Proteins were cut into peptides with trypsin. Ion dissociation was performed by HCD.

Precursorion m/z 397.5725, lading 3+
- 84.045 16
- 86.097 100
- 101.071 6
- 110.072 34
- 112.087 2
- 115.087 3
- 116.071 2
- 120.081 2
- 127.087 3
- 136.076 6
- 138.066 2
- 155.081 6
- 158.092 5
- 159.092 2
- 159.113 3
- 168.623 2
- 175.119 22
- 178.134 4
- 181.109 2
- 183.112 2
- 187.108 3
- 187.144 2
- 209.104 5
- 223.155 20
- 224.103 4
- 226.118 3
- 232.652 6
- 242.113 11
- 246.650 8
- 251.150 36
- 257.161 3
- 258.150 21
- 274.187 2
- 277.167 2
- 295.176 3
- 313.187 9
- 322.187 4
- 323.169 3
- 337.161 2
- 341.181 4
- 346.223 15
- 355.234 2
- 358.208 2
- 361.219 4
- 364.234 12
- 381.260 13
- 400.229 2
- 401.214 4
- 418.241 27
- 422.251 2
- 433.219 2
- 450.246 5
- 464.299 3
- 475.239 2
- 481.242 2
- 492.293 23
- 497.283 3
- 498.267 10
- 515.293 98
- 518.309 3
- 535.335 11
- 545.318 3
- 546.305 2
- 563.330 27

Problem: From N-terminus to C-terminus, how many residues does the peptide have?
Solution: Residue count: 11.

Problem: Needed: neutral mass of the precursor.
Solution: 1189.696 Da, i.e. (m/z − 1.00728) × 3.

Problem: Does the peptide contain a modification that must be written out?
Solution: Negative.

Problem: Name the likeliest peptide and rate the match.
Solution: HLLQALPGSVR, probability 0.99

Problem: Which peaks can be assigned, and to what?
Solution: {"y1+ +R": 175.119, "y2+ +V": 274.187, "y3+ +S": 361.219, "y4+ +G": 418.241, "y5+ +P": 515.293, "y5++": 258.150, "b2+ +HL": 251.150, "b3+ +L": 364.234, "b4+ +Q": 492.293, "b4++": 246.650, "b5+ +A": 563.330, "y1-NH3+": 158.092, "y2-NH3+": 257.161, "y4-H2O+": 400.229, "y4-NH3+": 401.214, "y5-H2O+": 497.283, "y5-NH3+": 498.267, "b3-H2O+": 346.223, "b5-H2O+": 545.318, "b5-NH3+": 546.305, "a2+": 223.155, "a4+": 464.299, "a5+": 535.335, "internal PG-CO": 127.087, "internal PG": 155.081, "internal SV-CO": 159.113, "internal SV": 187.108, "internal PGS-H2O": 224.103, "internal PGS": 242.113, "internal LQA": 313.187, "internal PGSV": 341.181, "internal LLQ": 355.234, "imm(Q-NH3)": 84.045, "imm(L/I)": 86.097, "imm(Q)": 101.071, "imm(H)": 110.072, "imm(R-NH3)": 112.087}

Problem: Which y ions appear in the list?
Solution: y1, y2, y3, y4 and y5.

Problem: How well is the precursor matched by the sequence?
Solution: We calculate m/z 397.5717, so the error is +2.1 ppm.